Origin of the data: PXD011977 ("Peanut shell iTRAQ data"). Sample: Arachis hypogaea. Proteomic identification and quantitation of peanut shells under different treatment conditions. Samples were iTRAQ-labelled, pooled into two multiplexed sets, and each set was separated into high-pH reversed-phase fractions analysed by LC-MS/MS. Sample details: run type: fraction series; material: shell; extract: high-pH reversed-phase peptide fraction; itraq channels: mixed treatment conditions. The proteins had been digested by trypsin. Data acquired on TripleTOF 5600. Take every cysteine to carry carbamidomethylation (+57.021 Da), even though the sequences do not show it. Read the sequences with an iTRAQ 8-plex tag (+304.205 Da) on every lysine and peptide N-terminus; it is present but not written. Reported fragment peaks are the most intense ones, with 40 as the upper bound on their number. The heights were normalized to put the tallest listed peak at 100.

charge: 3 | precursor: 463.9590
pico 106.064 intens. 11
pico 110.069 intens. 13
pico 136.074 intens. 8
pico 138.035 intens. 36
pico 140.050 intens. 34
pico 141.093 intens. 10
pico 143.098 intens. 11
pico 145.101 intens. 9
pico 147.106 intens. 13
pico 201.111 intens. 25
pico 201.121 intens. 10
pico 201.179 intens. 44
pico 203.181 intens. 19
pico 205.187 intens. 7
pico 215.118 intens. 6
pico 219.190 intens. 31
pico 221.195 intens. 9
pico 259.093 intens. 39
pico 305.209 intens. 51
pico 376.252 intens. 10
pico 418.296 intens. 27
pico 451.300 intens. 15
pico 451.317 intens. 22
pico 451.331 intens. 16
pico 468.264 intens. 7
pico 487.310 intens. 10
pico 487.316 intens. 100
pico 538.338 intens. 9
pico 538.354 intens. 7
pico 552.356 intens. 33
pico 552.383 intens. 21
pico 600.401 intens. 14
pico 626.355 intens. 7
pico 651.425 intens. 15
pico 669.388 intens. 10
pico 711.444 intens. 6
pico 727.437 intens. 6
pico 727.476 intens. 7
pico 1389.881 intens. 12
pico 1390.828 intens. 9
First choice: SPHLVTK (moderate, 80%); or ALYSLSK (very weak, 10%)
Another sequence also explains some of the peaks.
Observed mass: 1388.855 Da
Marked peaks for the leading candidate:
110.069 → imm. H
305.209 → whole tag
451.300 → y5++
451.317 → y1
552.356 → y2
626.355 → b3
651.425 → y3